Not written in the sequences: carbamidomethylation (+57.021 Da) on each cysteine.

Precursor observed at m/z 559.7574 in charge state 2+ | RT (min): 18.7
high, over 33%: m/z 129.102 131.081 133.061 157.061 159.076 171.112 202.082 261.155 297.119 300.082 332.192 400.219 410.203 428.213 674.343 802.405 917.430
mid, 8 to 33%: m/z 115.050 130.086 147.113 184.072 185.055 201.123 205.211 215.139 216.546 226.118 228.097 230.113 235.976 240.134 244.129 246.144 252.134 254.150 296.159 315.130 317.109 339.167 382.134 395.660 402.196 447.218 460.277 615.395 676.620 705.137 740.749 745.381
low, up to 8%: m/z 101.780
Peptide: SNDGALNDANK
Posterior probability: 0.99
PTMs: none | Molecular formula: C43H71N15O20 | Theoretical neutral mass: 1117.5000 Da | Mass error: +0.2 ppm | Explained intensity: 42% | Backbone bonds with an ion: 8 of 10 | Neutral mass: 1117.500 Da | Order not fixed by the main ion series: S1-N2, L6-N7
Fragment ions: 129.102 -> y1-H2O; 130.086 -> y1-NH3; 147.113 -> y1; 184.072 -> b2-H2O; 185.055 -> b2-NH3; 202.082 -> b2; 244.129 -> y2-NH3; 261.155 -> y2; 300.082 -> b3-NH3; 317.109 -> b3; 332.192 -> y3; 447.218 -> y4; 674.343 -> y6; 745.381 -> y7; 802.405 -> y8; 917.430 -> y9

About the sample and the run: organism=Brugia malayi. Sample details: material: whole worms; time: adult female; treatment: PNGase F deglycosylation in 18O water; extract: total tryptic peptides (no enrichment). Digestion protease: trypsin. The spectra come from Q Exactive, and fragmentation was by HCD.